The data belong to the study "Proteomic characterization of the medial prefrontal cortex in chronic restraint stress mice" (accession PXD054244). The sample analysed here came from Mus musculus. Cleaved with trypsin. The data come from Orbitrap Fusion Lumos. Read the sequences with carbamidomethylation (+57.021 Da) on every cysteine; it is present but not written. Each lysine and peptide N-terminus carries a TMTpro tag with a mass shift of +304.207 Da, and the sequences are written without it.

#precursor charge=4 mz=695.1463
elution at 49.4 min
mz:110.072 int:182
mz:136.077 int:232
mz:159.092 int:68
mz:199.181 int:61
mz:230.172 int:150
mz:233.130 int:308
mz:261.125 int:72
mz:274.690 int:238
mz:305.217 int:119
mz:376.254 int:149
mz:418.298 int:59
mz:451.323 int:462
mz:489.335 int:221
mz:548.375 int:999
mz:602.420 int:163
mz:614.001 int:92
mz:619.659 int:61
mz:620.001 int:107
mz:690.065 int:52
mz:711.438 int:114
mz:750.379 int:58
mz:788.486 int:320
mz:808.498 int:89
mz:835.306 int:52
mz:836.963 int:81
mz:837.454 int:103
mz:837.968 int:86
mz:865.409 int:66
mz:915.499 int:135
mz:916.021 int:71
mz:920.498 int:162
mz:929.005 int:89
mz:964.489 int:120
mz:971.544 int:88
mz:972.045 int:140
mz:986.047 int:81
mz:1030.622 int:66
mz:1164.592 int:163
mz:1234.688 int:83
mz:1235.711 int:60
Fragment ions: y1 = 451.323 | y2 = 548.375 | y2^2 = 274.690 | y3 = 711.438 | y4 = 808.498 | b1 = 376.254 | b2 = 489.335 | b3 = 602.420 | b5 = 788.486 | b7 = 1030.622 | b12^2 = 836.963 | b14^2 = 929.005 | b14^3 = 619.659 | b14-NH3^2 = 920.498 | int. PY-CO = 233.130 | int. PY = 261.125 | immonium H = 110.072 | immonium Y = 136.077 | whole tag = 305.217
Proposed peptide: ALLADIEAHYRDPSLPYPK, high, 99%
Mods: only the fixed ones
Elemental formula: C116[13C]14H203N27[15N]4O35
Calculated monoisotopic mass: 2776.5409 Da
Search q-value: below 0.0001
Protein: WASH complex subunit 5 (Washc5, Q8C2E7)
Residues: 986-1004
Species: Mus musculus
Observed mass: 2776.556 Da